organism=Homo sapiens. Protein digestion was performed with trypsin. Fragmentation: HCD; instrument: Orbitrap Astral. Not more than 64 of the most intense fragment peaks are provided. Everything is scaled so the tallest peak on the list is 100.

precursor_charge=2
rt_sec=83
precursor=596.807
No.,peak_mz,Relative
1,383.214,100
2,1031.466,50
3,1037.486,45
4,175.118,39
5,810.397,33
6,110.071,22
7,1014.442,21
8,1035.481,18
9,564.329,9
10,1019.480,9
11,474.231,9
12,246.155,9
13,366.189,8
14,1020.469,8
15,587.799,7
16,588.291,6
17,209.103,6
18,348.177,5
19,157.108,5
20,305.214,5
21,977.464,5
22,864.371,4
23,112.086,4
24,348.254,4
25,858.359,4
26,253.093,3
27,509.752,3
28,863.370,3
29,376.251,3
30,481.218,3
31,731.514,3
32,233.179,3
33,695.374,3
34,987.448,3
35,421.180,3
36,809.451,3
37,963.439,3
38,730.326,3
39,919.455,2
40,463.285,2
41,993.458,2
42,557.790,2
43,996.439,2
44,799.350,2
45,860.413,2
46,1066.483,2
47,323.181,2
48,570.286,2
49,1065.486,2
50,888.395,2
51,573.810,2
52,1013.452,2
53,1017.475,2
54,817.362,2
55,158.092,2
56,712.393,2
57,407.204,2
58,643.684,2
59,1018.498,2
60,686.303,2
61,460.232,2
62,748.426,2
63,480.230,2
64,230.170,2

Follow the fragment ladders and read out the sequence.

In neutral form, the 2+ precursor at m/z 596.807 has a mass of 1191.599 Da.

Start at 19.018 (water plus a proton) and follow the y series from the C-terminus:
y1 175.118: +156.100 = R
y2 246.155: +71.037 = A
y3 383.214: +137.059 = H
y? 730.326: +347.112 = a gap, not read here
y? 817.362: +87.036 = S
From the final y ion to the full peptide (MH+): 375.24 = A with the terminal +304.21

b series from the N-terminal end, starting value H+ (1.007):
b1 376.251: +375.244 = A with the terminal +304.21
b2 463.285: +87.034 = S
b3 564.329: +101.044 = T
b4 695.374: +131.045 = M
b5 810.397: +115.023 = D
b7 1018.498: +208.101 = possibly A + H
From the last b ion to the whole peptide (MH+, less water): 156.10 = R

So the match is [+304.2071]-ASTMDHAR, and its mass works out to 1191.599 Da.

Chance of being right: 99%
Ion assignments:
175.118 y1 +R
246.155 y2 +A
383.214 y3 +H
730.326 y6 +TMD
817.362 y7 +S
376.251 b1 +[+304.2071]-A
463.285 b2 +S
564.329 b3 +T
695.374 b4 +M
810.397 b5 +D
474.231 b6 2+ +H
1018.498 b7 +A
509.752 b7 2+
157.108 y1-H2O
158.092 y1-NH3
366.189 y3-NH3
480.230 y4-H2O
481.218 y4-NH3
799.350 y7-H2O
348.254 a1
587.799 p-H2O 2+
588.291 p-NH3 2+
209.103 int. HA
253.093 int. DH
110.071 Imm-H
112.086 Imm-R-NH3
305.214 cleaved tag